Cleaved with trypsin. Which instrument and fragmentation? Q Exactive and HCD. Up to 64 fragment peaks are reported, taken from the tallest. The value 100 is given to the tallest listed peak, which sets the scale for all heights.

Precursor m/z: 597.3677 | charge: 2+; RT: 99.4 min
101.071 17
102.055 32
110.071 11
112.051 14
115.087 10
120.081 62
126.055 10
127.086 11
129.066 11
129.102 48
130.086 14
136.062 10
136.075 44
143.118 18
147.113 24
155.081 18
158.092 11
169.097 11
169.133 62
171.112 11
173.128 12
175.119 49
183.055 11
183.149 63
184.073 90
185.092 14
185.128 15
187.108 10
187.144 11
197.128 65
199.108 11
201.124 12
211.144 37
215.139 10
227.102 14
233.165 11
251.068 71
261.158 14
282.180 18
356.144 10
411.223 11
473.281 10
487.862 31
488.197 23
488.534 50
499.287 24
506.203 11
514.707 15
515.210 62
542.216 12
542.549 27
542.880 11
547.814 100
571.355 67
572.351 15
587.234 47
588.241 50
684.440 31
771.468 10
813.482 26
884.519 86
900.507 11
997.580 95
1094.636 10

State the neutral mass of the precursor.
The expression (m/z − 1.00728) × 2 evaluates to 1192.721 Da.

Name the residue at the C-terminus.
Arginine, symbol R.

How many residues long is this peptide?
11 residues long.

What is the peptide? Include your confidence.
VPIAELPSLVR
P(correct): 99%

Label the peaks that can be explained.
102.055 immonium E, 158.092 y1-NH3, 169.133 a2, 175.119 y1, 197.128 b2, 282.180 internal PIA, 411.223 internal PIAE, 571.355 y5, 684.440 y6, 813.482 y7, 884.519 y8

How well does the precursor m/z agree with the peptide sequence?
The expected m/z is 597.3663, making the error +2.4 ppm.

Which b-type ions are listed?
b2.

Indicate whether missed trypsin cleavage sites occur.
Zero missed sites.